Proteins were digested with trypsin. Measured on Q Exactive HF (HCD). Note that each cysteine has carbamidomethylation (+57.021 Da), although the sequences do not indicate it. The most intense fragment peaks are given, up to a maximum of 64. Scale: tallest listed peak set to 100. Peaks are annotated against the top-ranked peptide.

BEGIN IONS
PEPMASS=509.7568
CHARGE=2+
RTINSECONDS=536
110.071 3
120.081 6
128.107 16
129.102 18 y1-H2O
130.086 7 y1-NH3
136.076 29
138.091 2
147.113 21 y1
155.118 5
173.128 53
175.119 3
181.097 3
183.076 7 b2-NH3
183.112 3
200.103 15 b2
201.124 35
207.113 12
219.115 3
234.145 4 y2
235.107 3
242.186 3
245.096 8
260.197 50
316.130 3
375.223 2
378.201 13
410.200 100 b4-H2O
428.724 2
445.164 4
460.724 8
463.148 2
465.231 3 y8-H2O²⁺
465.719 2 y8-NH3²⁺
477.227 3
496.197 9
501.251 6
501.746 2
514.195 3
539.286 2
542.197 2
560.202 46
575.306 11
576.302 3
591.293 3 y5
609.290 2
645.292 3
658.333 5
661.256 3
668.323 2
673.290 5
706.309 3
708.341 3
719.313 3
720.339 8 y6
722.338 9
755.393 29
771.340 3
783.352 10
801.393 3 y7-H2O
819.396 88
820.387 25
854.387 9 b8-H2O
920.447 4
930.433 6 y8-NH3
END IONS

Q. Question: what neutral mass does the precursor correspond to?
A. Taking the proton mass 1.00728 off the m/z and then multiplying by 2 gives 1017.499 Da.

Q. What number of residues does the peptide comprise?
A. Length: 9 residues.

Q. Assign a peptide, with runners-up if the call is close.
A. AQVEDELSK
Chance of being right: 0.99
Apparently also in the isolation window: VTPM(ox)AEDIK (2+, m/z 510.26): b2 201.12, y2 260.20, y3 375.22, y5 575.31, b6 645.29, y6 722.34, y7 819.40